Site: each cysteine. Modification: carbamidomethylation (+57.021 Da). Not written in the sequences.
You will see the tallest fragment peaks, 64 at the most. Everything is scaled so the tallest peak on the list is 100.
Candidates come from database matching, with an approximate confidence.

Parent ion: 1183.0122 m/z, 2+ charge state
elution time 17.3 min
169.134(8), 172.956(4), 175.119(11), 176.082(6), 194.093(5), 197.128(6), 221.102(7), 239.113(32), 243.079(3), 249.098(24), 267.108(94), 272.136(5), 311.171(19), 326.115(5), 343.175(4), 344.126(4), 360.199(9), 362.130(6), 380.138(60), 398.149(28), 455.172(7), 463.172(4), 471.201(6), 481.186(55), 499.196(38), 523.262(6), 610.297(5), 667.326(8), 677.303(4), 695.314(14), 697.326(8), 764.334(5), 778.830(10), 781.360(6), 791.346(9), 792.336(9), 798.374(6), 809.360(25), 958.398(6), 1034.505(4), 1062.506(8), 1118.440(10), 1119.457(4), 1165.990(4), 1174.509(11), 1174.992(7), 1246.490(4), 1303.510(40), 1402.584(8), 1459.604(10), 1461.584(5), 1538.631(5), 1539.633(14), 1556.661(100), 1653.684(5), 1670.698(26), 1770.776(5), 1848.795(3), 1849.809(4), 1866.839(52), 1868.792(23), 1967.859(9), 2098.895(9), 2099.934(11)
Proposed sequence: HEMTPVNPGVGQCCTSSYANR
Certainty: secure
Calculated monoisotopic mass: 2364.0045 Da | Mass error: +2.2 ppm | Bonds covered: 17 of 20 | Protein: Alpha-fetoprotein (AFP, P02771) | Position in protein: 488-508 | Organism: Homo sapiens
Labelled peaks: internal-PV-CO at 169.134 | y1 at 175.119 | internal-PV at 197.128 | a2 at 239.113 | b2-H2O at 249.098 | b2 at 267.108 | y2-NH3 at 272.136 | internal-PVN at 311.171 | y3-NH3 at 343.175 | y3 at 360.199 | b3-H2O at 380.138 | b3 at 398.149 | a4 at 471.201 | b4-H2O at 481.186 | b4 at 499.196 | y4 at 523.262 | y5 at 610.297 | a6 at 667.326 | b6-H2O at 677.303 | b6 at 695.314 | y6 at 697.326 | y14++ at 778.830 | a7 at 781.360 | b7-H2O at 791.346 | b7-NH3 at 792.336 | y7 at 798.374 | b7 at 809.360 | y8 at 958.398 | a10 at 1034.505 | b10 at 1062.506 | y9 at 1118.440 | prec-NH3++ at 1174.509 | y10 at 1246.490 | y11 at 1303.510 | y12 at 1402.584 | y13 at 1459.604 | y14-H2O at 1538.631 | y14-NH3 at 1539.633 | y14 at 1556.661 | y15-NH3 at 1653.684 | y15 at 1670.698 | y17-H2O at 1848.795 | y17-NH3 at 1849.809 | y17 at 1866.839 | y18 at 1967.859 | y19 at 2098.895

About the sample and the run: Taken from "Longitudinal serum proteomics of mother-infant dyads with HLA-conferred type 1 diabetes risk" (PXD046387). Sample from Homo sapiens. Serum proteomes were profiled longitudinally in mother-infant dyads with HLA-conferred type 1 diabetes susceptibility, where infants were weaned to extensively hydrolyzed or regular infant formula. Maternal samples were taken in pregnancy, at delivery and postpartum, and infant samples from cord blood onward, to study feeding effects, dyad correlations and perinatal and age-related changes. The sample: material: cord blood serum; clinical group: HLA-conferred type 1 diabetes risk; time: birth. Proteolysis was carried out with trypsin. Instrument: Q Exactive HF, HCD.